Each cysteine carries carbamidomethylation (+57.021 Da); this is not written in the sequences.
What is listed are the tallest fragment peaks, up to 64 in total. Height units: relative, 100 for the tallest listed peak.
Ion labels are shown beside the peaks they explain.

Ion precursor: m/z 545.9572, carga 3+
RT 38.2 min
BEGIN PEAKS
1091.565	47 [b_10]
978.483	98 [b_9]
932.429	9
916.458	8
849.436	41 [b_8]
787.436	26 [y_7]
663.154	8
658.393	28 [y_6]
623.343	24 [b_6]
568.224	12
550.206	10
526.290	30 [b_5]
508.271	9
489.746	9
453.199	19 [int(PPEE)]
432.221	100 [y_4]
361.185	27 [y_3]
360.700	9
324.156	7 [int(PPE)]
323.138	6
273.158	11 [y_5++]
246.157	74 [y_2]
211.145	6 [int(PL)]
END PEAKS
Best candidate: SPLIDPPEELIADAR [high, 98%]
Formula: C72H118N18O25
Theoretical neutral mass: 1634.8516 Da
Precursor error: -1.1 ppm
Explained intensity: 87%
Bond coverage: 8 of 14
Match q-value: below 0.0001
Organism: Ferrimicrobium acidiphilum
Neutral mass: 1634.850 Da
Order not shown by the fragments: S1-D5, P7-E8, A14-R15

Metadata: The sample originates from Ferrimicrobium acidiphilum DSM 19497. Recorded for this sample: strain: DSM 19497; material: cells. Proteolytic enzyme: trypsin. For these measurements the instrument was Orbitrap Fusion and fragmentation was done by HCD.